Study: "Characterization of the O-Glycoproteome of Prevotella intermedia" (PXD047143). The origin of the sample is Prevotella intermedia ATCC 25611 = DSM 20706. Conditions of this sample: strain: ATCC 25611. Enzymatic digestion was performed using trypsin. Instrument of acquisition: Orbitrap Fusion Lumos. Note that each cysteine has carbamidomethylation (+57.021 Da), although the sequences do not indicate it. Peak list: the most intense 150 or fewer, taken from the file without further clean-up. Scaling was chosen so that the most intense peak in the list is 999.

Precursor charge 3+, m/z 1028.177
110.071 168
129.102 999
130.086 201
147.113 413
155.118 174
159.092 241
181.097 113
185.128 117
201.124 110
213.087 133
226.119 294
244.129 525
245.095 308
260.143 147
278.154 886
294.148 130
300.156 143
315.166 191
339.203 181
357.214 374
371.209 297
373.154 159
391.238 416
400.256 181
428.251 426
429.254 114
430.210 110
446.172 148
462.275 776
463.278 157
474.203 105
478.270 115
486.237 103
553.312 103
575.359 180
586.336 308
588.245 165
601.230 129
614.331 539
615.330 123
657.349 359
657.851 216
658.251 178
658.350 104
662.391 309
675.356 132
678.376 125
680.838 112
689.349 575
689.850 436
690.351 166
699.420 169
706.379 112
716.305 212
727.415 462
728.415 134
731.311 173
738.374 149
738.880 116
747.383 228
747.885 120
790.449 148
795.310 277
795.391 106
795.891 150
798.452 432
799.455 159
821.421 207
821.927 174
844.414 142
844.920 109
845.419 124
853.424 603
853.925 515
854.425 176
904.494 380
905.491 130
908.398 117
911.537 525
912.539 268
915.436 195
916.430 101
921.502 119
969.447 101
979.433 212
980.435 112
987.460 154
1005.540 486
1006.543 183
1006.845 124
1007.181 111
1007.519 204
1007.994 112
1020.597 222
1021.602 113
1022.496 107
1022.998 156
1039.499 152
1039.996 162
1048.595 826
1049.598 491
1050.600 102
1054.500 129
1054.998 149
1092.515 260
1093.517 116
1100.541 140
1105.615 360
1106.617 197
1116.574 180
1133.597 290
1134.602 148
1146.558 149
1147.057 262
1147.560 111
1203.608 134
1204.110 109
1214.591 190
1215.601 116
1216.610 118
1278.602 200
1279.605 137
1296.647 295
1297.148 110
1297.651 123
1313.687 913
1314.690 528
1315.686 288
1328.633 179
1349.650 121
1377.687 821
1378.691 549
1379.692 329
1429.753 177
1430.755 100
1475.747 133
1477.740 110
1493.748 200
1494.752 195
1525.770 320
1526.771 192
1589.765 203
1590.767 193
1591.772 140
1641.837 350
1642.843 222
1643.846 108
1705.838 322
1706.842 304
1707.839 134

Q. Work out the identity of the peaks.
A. 147.113 [y1 +K], 278.154 [y2 +M], 391.238 [y3 +I], 462.275 [y4 +A], 575.359 [y5 +I], 662.391 [y6 +S], 790.449 [y7 +Q], 904.494 [y8 +N], 1005.540 [y9 +T], 1133.597 [y10 +Q], 1377.687 [y12 +PM[+15.9949]], 689.349 [y12++], 1589.765 [y14 +PD], 795.391 [y14++], 244.129 [b2 +KD], 357.214 [b3 +L], 428.251 [b4 +A], 614.331 [b5 +W], 727.415 [b6 +I], 798.452 [b7 +A], 911.537 [b8 +L], 1048.595 [b9 +H], 1105.615 [b10 +G], 553.312 [b10++], 675.356 [b12++ +PM[+15.9949]], 1493.748 [b14 +GS], 747.383 [b14++], 1705.838 [b16 +PD], 853.424 [b16++], 1039.499 [b19++ +PM[+15.9949]Q], 129.102 [y1-H2O], 130.086 [y1-NH3], 260.143 [y2-H2O], 1116.574 [y10-NH3], 1313.687 [y12-CH4SO], 657.349 [y12-CH4SO++], 680.838 [y12-NH3++], 1525.770 [y14-CH4SO], 226.119 [b2-H2O], 339.203 [b3-H2O], 1429.753 [b14-CH4SO], 1475.747 [b14-H2O], 738.374 [b14-H2O++], 1641.837 [b16-CH4SO], 844.414 [b16-H2O++], 400.256 [a4], 586.336 [a5], 699.420 [a6], 1020.597 [a9], 1006.845 [precursor-CH4SO+++], 1022.496 [precursor-NH3+++], 185.128 [int LA], 201.124 [int SI], 213.087 [int PD], 245.095 [int PM[+15.9949]], 300.156 [int DLA], 371.209 [int LAW], 373.154 [int PM[+15.9949]Q], 429.254 [int IAIM], 474.203 [int PM[+15.9949]QT], 486.237 [int DLAW], 588.245 [int PM[+15.9949]QTN], 601.230 [int PM[+15.9949]GSPD], 716.305 [int PM[+15.9949]QTNQ], 110.071 [H immonium], 159.092 [W immonium], 463.278 [y4 13C], 615.330 [b5 13C], 657.851 [y12-CH4SO++ 13C], 658.350 [y12-CH4SO++ 13C2], 689.850 [y12++ 13C], 690.351 [y12++ 13C2], 728.415 [b6 13C], 738.880 [b14-H2O++ 13C], 747.885 [b14++ 13C], 795.891 [y14++ 13C], 799.455 [b7 13C], 844.920 [b16-H2O++ 13C], 845.419 [b16-H2O++ 13C2], 853.925 [b16++ 13C], 854.425 [b16++ 13C2], 905.491 [y8 13C], 912.539 [b8 13C], 1006.543 [y9 13C], 1007.181 [precursor-CH4SO+++ 13C], 1007.519 [precursor-CH4SO+++ 13C2], 1021.602 [a9 13C], 1039.996 [b19++ 13C], 1049.598 [b9 13C], 1050.600 [b9 13C2], 1106.617 [b10 13C], 1134.602 [y10 13C], 1314.690 [y12-CH4SO 13C], 1315.686 [y12-CH4SO 13C2], 1378.691 [y12 13C], 1379.692 [y12 13C2], 1430.755 [b14-CH4SO 13C], 1494.752 [b14 13C], 1526.771 [y14-CH4SO 13C], 1590.767 [y14 13C], 1591.772 [y14 13C2], 1642.843 [b16-CH4SO 13C], 1643.846 [b16-CH4SO 13C2], 1706.842 [b16 13C], 1707.839 [b16 13C2]

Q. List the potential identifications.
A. KDLAWIALHGPM[+15.9949]GSPDPM[+15.9949]QTNQSIAIMK - secure, 99%

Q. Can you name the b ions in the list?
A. b2, b3, b4, b5, b6, b7, b8, b9, b10, b12, b14, b16 and b19.